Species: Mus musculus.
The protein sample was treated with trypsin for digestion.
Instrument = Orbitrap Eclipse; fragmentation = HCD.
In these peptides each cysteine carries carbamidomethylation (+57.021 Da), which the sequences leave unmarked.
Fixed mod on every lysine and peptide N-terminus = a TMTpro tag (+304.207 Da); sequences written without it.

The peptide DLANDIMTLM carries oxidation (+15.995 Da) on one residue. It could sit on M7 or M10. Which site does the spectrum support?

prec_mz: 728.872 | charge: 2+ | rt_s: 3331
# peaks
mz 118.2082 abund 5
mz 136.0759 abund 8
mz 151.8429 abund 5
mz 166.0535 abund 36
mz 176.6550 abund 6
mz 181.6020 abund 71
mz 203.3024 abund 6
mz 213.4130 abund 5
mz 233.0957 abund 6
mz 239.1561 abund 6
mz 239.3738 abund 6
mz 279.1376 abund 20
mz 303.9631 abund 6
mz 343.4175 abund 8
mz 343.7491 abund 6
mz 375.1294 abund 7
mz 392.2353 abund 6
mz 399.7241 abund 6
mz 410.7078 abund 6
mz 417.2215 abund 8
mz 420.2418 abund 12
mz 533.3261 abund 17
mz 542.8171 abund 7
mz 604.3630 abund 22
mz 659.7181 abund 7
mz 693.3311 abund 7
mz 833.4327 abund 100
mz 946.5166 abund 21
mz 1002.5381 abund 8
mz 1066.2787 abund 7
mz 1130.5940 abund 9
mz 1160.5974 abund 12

Evidence: y1+ at 166.0535 and y2+ at 279.1376. Fits M10. Does not fit M7. Site assignment: M10 (DLANDIMTLM(ox)).

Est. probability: 0.99
Assigned peaks: y1+ (166.0535) | internal MT (233.0957) | y2+ (279.1376) | b1+ (420.2418) | b2+ (533.3261) | b3+ (604.3630) | b5+ (833.4327) | b6+ (946.5166) | b8-H2O+ (1160.5974)